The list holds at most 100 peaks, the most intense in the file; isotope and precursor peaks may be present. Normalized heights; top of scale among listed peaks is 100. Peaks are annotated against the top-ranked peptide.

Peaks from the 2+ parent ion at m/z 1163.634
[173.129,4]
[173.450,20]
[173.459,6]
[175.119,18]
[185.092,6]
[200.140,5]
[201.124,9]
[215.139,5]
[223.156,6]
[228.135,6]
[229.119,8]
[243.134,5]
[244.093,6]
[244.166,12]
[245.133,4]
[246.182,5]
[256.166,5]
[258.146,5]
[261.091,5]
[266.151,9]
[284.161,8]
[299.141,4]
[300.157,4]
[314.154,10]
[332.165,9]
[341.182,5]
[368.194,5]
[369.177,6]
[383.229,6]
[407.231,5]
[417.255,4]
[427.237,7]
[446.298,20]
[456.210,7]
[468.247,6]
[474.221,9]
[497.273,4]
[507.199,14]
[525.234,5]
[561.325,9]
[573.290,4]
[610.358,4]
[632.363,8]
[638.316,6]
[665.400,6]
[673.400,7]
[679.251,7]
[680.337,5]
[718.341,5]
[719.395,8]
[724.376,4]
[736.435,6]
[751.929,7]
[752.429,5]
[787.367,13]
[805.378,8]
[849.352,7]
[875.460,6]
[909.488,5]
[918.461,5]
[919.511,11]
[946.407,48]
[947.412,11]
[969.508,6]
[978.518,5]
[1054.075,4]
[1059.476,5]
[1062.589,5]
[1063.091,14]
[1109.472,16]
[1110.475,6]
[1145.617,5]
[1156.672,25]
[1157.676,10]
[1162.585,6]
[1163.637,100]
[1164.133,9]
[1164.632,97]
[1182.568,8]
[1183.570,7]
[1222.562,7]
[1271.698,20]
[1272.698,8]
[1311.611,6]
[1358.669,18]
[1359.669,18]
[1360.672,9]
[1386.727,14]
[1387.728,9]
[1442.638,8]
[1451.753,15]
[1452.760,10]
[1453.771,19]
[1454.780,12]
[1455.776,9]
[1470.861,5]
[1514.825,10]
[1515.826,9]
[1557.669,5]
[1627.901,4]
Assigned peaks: y1 +R at 175.119; y6 at 673.400; y11 at 1156.672; y12 +N[+0.9840] at 1271.698; y13 +D at 1386.727; y14 +K at 1514.825; y15 +I at 1627.901; y20++ at 1062.589; b3 +TTP at 300.157; y20-NH3++ at 1054.075; b2-H2O at 185.092; b4-H2O at 369.177; b5-H2O at 468.247; precursor++ at 1163.637; y11 13C at 1157.676; precursor++ 13C at 1164.133; y12 13C at 1272.698; y13 13C at 1387.728; y14 13C at 1515.826
Best candidate: TTPSVVNIKDN[+0.9840]GEVVVGEIAKR (prob. 99%)
Modified residues: deamidation on N11
Calculated monoisotopic mass: 2325.2540 Da
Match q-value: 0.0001
From protein: Chaperone protein DnaK (dnaK, Q8RH05)
Position in protein: 35-56
Neutral mass: 2325.253 Da
Residues whose order the peaks leave open: S4-N7, G12-V16, G17-K21

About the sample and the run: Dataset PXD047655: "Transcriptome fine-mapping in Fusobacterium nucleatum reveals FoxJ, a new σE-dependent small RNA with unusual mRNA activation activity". Taxon: Fusobacterium nucleatum subsp. nucleatum ATCC 23726. Recorded for this sample: strain: ATCC 23726; material: cells; genome: NZ_CP028109.1. The protein sample was treated with trypsin for digestion. The fragmentation method was HCD, and the measurements were made on Orbitrap Fusion.